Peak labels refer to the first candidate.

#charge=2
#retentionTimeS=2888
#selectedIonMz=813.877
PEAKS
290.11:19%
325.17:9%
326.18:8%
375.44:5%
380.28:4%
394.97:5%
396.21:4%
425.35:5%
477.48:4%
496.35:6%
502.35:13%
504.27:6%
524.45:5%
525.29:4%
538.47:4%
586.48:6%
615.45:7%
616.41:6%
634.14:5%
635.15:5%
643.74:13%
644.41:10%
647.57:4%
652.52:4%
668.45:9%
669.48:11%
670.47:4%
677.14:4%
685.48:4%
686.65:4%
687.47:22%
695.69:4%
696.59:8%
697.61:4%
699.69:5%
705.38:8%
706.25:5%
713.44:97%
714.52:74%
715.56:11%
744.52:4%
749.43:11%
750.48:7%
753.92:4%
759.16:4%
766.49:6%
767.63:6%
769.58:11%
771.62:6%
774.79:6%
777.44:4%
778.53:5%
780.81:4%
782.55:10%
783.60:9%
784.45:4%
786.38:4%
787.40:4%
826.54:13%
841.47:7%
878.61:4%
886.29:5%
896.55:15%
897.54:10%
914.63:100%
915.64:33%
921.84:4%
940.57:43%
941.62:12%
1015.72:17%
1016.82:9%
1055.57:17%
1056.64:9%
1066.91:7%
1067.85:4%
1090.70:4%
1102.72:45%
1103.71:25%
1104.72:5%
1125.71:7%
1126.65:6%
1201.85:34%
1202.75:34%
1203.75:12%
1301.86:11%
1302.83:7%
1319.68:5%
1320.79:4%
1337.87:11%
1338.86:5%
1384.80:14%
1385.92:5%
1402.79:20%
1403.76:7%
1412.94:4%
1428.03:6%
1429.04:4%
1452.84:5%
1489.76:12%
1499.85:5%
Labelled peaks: 502.35 y4, 616.41 y5 +N, 713.44 y6 +P, 826.54 y7 +L, 940.57 y8 +N, 1055.57 y9 +D, 1202.75 y10 +F, 1301.86 y11 +V, 1402.79 y12 +T, 1489.76 y13 +S, 425.35 b4, 687.47 b6 +FD, 914.63 b8 +NL, 1125.71 b10 +PN, 1337.87 b12 +PD, 1452.84 b13 +D, 1384.80 y12-H2O, 896.55 b8-H2O, 1319.68 b12-H2O, 669.48 b6-H2O or b12++, 915.64 b8 M+1, 941.62 y8 M+1, 1056.64 y9 M+1, 1126.65 b10 M+1, 1203.75 y10 M+1, 1302.83 y11 M+1, 1338.86 b12 M+1, 1385.92 y12-H2O M+1, 1403.76 y12 M+1
Matches:
1. HSTVFDNLPNPDDR: 99%
PTMs: none | Matched intensity: 48% | Measured neutral mass: 1625.739 Da | Order not fixed by the main ion series: P11-D12

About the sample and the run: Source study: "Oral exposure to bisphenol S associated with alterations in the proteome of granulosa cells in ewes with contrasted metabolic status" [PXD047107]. The sample analysed here came from Ovis aries. Experimental condition: strain: Ile-de-France; material: granulosa cells from preovulatory follicles; fraction: gel band 1. Protease for the digest: trypsin. Note that the instrument was LTQ Orbitrap Velos. Low-resolution MS/MS; allow 0.5 m/z on fragment masses.